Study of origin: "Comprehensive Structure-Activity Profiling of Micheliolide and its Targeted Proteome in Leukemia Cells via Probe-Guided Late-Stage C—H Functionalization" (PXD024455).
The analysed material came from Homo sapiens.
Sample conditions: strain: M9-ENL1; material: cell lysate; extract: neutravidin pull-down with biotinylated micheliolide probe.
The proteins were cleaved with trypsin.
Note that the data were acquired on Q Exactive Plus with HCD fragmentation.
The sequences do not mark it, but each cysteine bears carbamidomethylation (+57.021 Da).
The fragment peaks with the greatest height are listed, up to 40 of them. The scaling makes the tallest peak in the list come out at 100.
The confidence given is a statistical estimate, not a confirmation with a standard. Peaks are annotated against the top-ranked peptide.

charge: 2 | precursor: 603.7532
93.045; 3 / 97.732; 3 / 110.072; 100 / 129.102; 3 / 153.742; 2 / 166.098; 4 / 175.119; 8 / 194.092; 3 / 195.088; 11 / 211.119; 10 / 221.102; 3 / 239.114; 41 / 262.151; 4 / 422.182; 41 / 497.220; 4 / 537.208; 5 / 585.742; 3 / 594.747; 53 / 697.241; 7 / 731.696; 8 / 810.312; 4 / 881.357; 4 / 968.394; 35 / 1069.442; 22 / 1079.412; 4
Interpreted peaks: {"y1": 175.119, "y3": 422.182, "y4": 537.208, "y5": 697.241, "y7": 881.357, "y8": 968.394, "y9": 1069.442, "b2": 239.114, "b2-H2O": 221.102, "a2": 211.119, "precursor-H2O²⁺": 594.747, "imm. H": 110.072}
Interpretation: HTSALCN(deam)SCR 99%
Mods: deamidation on N7; Theoretical neutral mass: 1205.4917 Da; Mass error: +0.1 ppm; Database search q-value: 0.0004; Protein: Talin-1 (TLN1, Q9Y490); Residues: 1501-1510; Species: Homo sapiens; Observed mass: 1205.492 Da; Stretches of unproven order: A4-L5, S8-C9